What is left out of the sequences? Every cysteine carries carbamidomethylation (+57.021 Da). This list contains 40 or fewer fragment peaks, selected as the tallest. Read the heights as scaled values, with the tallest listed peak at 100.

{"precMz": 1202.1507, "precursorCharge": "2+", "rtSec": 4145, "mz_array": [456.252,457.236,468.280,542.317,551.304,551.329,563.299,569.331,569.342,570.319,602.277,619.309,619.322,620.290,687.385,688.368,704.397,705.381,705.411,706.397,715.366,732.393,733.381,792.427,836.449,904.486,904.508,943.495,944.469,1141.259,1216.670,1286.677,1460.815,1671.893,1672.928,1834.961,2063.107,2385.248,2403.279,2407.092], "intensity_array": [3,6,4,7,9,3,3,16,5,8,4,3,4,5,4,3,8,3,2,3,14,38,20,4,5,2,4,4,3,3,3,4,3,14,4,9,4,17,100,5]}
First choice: EVINLYPNPFVNVIN[Deamidated]ITDISK (medium, 65%); else EVINLYPNPFVN[Deamidated]VINITDISK (very low, 5%)
Too few site-determining ions to place the modification firmly.
Measured neutral mass: 2402.287 Da
Ions assigned, taking the likeliest candidate: prec at 2403.279, b6 at 732.393, b5 at 569.331, y15 at 1671.893, b6-NH3 at 715.366, y16 at 1834.961, a6 at 704.397, y15++ at 836.449, b8 at 943.495, y8 at 904.508, b11 at 1286.677, y13 at 1460.815, y5 at 563.299, b4 at 456.252, b5-H2O at 551.329, y11 at 1216.670

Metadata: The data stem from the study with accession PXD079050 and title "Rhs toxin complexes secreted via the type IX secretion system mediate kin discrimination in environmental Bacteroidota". The analysed material came from Chryseobacterium nematophagum. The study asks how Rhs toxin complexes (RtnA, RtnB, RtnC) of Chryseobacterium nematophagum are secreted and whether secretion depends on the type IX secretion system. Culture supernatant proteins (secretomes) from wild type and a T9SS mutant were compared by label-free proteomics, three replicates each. Digestion was done with trypsin. MS used: timsTOF HT.